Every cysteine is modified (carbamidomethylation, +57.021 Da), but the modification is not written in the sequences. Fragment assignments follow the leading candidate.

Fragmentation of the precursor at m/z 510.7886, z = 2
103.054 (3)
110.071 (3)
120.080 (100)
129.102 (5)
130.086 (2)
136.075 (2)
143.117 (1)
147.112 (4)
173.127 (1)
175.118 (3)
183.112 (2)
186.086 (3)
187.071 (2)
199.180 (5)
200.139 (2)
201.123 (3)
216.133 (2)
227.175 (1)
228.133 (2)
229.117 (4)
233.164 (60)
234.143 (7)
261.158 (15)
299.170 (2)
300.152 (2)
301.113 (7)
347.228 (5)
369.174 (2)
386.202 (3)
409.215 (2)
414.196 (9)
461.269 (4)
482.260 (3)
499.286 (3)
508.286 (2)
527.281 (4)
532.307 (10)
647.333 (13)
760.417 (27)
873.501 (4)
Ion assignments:
ion	m/z
Imm-F	120.080
y1-18	129.102
y1-17	130.086
y1	147.112
int LS-28	173.127
int LS-18	183.112
int AN	186.086
int DA	187.071
int LL-28	199.180
int NL-28	200.139
int LS	201.123
y2-18	216.133
int LL	227.175
int NL	228.133
int LD	229.117
a2	233.164
y2	234.143
b2	261.158
int ANL	299.170
int LDA	300.152
int DAN	301.113
y3	347.228
int ANLS	386.202
int LDAN	414.196
y4	461.269
y5	532.307
y6	647.333
y7	760.417
y8	873.501
Best candidate: FLLDANLSK - 99%
PTMs: none; Molecular formula: C47H77N11O14; Monoisotopic mass: 1019.5651 Da; Precursor mass error: -2.4 ppm; Explained intensity: 92%; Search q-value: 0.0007

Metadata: Digest: trypsin. MS2 spectra: HCD, acquired on Q Exactive HF.